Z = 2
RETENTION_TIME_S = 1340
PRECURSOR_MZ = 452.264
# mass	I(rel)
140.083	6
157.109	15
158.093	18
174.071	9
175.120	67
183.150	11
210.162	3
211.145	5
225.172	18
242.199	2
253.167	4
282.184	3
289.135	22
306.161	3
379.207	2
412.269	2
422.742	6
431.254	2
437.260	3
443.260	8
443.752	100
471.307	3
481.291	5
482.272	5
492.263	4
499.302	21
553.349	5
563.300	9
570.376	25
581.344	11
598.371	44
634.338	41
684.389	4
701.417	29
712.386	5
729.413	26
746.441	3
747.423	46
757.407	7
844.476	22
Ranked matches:
1) RLAASVMR, 99%
Modified residues: none | Share of listed intensity explained: 82% | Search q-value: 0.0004 | Taxon: Trichoplusia ni | Observed mass: 902.513 Da
Fragment assignments: y1 (175.12); y2 (306.16); y4 (492.26); y5 (563.30); y6 (634.34); y7 (747.42); b4 (412.27); b5 (499.30); b6 (598.37); b7 (729.41); y1-H2O (157.11); y1-NH3 (158.09); y2-NH3 (289.14); b2-NH3 (253.17); b5-H2O (481.29); b5-NH3 (482.27); b6-NH3 (581.34); b7-NH3 (712.39); a2 (242.20); a5 (471.31); a6 (570.38); a7 (701.42); precursor-H2O++ (443.26); precursor-NH3++ (443.75)

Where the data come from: This sample is of Trichoplusia ni origin. The sample: strain: High Five cells; material: purified recombinant human UBR4/KCMF1/CALM1 complex with copurified insect proteins; extract: HisTrap affinity and size-exclusion purification. Protein digestion was performed with trypsin. Precursors were fragmented using HCD; instrument: Orbitrap Exploris 480.